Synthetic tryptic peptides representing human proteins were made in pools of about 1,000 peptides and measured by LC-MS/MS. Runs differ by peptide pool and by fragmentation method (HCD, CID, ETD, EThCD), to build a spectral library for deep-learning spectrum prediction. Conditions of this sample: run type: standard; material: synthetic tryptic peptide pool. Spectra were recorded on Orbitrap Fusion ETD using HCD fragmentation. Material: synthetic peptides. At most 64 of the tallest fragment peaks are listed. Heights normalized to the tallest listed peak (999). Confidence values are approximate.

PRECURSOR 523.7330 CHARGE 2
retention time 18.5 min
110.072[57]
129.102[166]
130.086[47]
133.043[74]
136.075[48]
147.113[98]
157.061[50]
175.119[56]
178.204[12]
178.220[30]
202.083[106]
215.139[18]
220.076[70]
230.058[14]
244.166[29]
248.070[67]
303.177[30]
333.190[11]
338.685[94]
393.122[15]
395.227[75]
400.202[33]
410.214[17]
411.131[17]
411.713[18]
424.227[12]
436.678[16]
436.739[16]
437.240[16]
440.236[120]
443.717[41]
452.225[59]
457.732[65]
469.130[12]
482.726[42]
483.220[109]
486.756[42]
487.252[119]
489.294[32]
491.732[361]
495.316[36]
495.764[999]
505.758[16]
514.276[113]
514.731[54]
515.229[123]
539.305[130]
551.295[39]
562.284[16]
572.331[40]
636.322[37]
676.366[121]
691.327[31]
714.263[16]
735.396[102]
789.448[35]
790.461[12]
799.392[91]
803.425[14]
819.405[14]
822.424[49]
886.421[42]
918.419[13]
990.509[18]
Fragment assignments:
147.113,y1 +K
333.190,y2 +W
489.294,y3 +R
636.322,y4 +M(ox)
799.392,y5 +Y
400.202,y5++
886.421,y6 +S
443.717,y6++
248.070,b2 +C(cam)S
411.131,b3 +Y
714.263,b5 +M(ox)R
129.102,y1-H2O
130.086,y1-NH3
572.331,y4-CH4SO
735.396,y5-CH4SO
822.424,y6-CH4SO
411.713,y6-CH4SO++
230.058,b2-H2O
393.122,b3-H2O
133.043,a1
220.076,a2
491.732,precursor-CH4SO++
514.731,precursor-H2O++
136.075,imm Y
Proposed peptides: {"C(cam)SYM(ox)RWK": "very high"}
Modified residues: carbamidomethylation on C1 and oxidation on M4; Intensity explained: 34%; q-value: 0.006; Precursor neutral mass: 1045.451 Da; Specificity: one end was not made by the enzyme; Order not fixed by the main ion series: none